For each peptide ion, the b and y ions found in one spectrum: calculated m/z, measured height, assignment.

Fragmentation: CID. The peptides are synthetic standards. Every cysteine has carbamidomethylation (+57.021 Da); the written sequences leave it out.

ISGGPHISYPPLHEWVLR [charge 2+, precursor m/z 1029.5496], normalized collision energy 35
549.278: 13 b6
573.351: 7 y4
662.362: 22 b7
702.393: 5 y5
749.394: 9 b8
823.944: 2 y13^2
839.452: 6 y6
872.470: 7 y14^2
885.952: 4 b16^2
900.981: 5 y15^2
912.457: 39 b9
929.492: 14 y16^2
952.536: 2 y7
973.008: 4 y17^2
1009.510: 3 b10
1049.589: 6 y8
1146.642: 100 y9
1219.647: 3 b12
1309.705: 22 y10
1356.706: 3 b13
1396.737: 66 y11
1485.749: 5 b14
1509.821: 12 y12
1646.880: 2 y13
1671.828: 1 b15
1770.896: 1 b16
1883.980: 3 b17

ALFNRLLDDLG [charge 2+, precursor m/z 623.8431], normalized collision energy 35
189.123: 3 y2
304.150: 2 y3
401.227: 4 y7^2
414.758: 2 b7^2
419.177: 8 y4
458.248: 4 y8^2
472.272: 3 b8^2
529.785: 69 b9^2
532.261: 15 y5
586.327: 100 b10^2
588.325: 2 y10^2
602.341: 10 b5
645.345: 3 y6
715.425: 8 b6
801.446: 2 y7
828.509: 34 b7
915.489: 3 y8
943.536: 11 b8
1058.563: 32 b9
1062.558: 5 y9

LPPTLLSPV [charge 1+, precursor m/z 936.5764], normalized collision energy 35
409.245: 10 b4
522.329: 38 b5
528.339: 1 y5
635.413: 56 b6
722.445: 100 b7
726.440: 7 y7
819.497: 8 b8
823.492: 11 y8

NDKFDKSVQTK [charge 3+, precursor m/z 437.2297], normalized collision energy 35
147.113: 5 y1
230.077: 13 b2
248.160: 8 y2
281.663: 13 y5^2
310.637: 2 b5^2
345.711: 36 y6^2
358.172: 21 b3
374.685: 11 b6^2
376.219: 19 y3
403.224: 14 y7^2
418.201: 32 b7^2
467.735: 13 b8^2
475.287: 24 y4
476.759: 54 y8^2
505.241: 3 b4
531.764: 22 b9^2
540.806: 59 y9^2
562.320: 71 y5
582.288: 13 b10^2
598.320: 100 y10^2
620.267: 24 b5
690.414: 5 y6
748.362: 11 b6
952.510: 2 y8

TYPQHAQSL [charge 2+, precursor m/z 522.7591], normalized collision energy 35
219.134: 10 y2
265.118: 28 b2
347.193: 1 y3
390.704: 82 y7^2
457.212: 9 b8^2
472.235: 2 y8^2
555.289: 2 y5
627.289: 2 b5
698.326: 2 b6
780.400: 100 y7
826.384: 15 b7

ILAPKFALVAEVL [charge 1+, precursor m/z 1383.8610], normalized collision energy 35
670.429: 3 b6
741.466: 4 b7
854.550: 7 b8
953.618: 18 b9
1024.655: 13 b10
1086.656: 10 y10
1153.698: 39 b11
1157.693: 6 y11
1252.766: 100 b12
1270.777: 3 y12